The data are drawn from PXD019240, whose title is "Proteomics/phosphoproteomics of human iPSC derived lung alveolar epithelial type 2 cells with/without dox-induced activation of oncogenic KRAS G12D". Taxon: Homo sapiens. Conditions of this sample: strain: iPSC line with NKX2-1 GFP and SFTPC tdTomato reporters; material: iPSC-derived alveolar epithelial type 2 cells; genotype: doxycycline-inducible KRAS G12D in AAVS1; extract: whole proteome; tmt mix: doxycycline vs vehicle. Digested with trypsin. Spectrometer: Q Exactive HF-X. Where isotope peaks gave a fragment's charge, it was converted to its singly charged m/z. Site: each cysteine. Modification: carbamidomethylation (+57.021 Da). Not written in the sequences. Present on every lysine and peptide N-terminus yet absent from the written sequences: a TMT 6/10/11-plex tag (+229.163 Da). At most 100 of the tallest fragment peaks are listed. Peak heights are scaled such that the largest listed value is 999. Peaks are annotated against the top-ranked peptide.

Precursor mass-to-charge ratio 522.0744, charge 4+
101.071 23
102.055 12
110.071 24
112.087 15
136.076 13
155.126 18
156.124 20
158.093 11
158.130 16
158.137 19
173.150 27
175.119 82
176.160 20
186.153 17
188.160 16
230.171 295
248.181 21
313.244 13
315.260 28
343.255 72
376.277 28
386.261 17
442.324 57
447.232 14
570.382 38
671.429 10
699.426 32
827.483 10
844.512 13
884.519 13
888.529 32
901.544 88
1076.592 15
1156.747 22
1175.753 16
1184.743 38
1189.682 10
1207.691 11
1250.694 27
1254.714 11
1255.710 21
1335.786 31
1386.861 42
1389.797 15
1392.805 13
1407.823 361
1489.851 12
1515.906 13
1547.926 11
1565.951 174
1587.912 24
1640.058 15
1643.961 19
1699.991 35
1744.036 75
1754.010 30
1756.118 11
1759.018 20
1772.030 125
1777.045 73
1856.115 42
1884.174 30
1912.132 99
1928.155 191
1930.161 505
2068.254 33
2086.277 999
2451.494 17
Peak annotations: 175.119 is y1 | 447.232 is y4 | 901.544 is y6 | 1386.861 is y8 | 1515.906 is y9 | 1643.961 is y10 | 343.255 is b1 | 442.324 is b2 | 570.382 is b3 | 699.426 is b4 | 827.483 is b5 | 1184.743 is b6 | 158.093 is y1-17 | 884.519 is y6-17 | 315.260 is a1 | 671.429 is a4 | 1156.747 is a6 | 101.071 is imm Q | 102.055 is imm E | 112.087 is imm R-17 | 230.171 is cleaved tag
Hits:
  LVQEQKPKGSQR, highly likely
Mods: only the fixed ones | Calculated mass: 2084.2675 Da | Error: +0.5 ppm | Cleavages seen: 8 of 11 | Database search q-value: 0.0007 | Taxon: Homo sapiens | Order taken from the database: P7-K8, G9-Q11